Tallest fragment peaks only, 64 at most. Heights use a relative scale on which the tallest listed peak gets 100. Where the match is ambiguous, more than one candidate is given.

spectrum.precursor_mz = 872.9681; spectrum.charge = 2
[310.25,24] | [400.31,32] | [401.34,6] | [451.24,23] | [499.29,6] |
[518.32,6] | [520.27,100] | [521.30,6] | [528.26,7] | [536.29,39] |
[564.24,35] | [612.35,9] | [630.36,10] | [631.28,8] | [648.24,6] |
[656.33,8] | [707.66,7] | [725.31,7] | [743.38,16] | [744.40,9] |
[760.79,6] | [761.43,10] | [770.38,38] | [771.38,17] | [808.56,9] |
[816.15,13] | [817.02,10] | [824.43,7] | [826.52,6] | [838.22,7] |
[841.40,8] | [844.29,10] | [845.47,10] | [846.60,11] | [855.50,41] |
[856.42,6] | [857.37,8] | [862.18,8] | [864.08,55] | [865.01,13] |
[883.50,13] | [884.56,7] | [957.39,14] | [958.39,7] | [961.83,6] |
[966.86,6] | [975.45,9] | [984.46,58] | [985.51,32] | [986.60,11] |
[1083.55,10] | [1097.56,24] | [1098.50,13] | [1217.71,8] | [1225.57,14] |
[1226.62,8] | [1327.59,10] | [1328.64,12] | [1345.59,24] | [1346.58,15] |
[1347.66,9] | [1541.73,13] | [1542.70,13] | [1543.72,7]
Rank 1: MSLTSGAITLNQQPVGK - confident
Mods: none
Molecular formula: C74H129N21O25S
Precursor error: +1.6 ppm
Share of listed intensity explained: 62%
Bonds covered: 9 of 16
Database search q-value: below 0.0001
Source protein: ABC transporter G family member 22 (CGI_10027693, K1RBZ3)
Residues: 69-85
Measured neutral mass: 1743.922 Da
Peak assignments: [(400.31, "y4"), (528.26, "y5"), (656.33, "y6"), (770.38, "y7"), (883.50, "y8"), (984.46, "y9"), (1097.56, "y10"), (1225.57, "y12"), (520.27, "b5"), (648.24, "b7"), (761.43, "b8"), (975.45, "b10"), (1345.59, "b13"), (1541.73, "b15"), (630.36, "b7-H2O"), (743.38, "b8-H2O"), (844.29, "b9-H2O"), (957.39, "b10-H2O"), (1327.59, "b13-H2O"), (1328.64, "b13-NH3"), (864.08, "precursor-H2O^2"), (401.34, "y4 M+1"), (521.30, "b5 M+1"), (744.40, "b8-H2O M+1"), (771.38, "y7 M+1"), (884.56, "y8 M+1"), (958.39, "b10-H2O M+1"), (985.51, "y9 M+1"), (1098.50, "y10 M+1"), (1226.62, "y12 M+1"), (1346.58, "b13 M+1"), (1542.70, "b15 M+1")]

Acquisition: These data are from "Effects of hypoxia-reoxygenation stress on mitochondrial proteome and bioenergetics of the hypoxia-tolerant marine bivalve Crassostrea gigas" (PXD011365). Species of origin: Magallana gigas. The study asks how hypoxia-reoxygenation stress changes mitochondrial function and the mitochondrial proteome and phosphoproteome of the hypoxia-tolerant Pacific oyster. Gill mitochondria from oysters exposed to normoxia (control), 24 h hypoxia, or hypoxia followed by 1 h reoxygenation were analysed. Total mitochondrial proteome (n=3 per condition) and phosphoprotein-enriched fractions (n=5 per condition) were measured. Proteins were proteolysed with trypsin. Frag. method: CID. Fragment m/z values are accurate only to about 0.5.